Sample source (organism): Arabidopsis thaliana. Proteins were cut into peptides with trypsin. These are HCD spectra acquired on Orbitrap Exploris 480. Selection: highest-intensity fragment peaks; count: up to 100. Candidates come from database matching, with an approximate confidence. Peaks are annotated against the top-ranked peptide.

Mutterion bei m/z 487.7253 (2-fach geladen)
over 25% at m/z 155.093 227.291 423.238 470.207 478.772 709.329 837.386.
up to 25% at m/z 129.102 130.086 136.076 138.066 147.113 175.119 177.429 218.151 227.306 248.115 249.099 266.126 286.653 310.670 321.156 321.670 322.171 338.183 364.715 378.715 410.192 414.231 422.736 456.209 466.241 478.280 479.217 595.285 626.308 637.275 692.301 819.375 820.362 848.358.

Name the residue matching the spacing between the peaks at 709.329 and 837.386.
The separation is 128.057, consistent with glutamine (Q) at residue mass 128.059.

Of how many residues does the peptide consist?
7 residues in total.

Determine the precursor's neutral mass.
973.436 Da = 2 × (m/z − 1.00728).

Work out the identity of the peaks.
175.119: y1 +R, 338.183: y2 +Y, 466.241: y3 +Q, 595.285: y4 +E, 709.329: y5 +N, 837.386: y6 +Q, 266.126: b2 +HQ, 637.275: b5 +NEQ, 321.156: y2-NH3, 692.301: y5-NH3, 819.375: y6-H2O, 820.362: y6-NH3, 410.192: y6-H2O^2+, 248.115: b2-H2O, 249.099: b2-NH3, 479.217: p-NH3^2+, 136.076: imm(Y)

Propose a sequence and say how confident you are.
HQNEQYR [very strong, 99%]

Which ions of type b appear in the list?
b2 and b5.

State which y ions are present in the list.
y1, y2, y3, y4, y5 and y6.

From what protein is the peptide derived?
Peroxisomal membrane protein 11C (PEX11C, Q9LQ73), residues 165 to 171.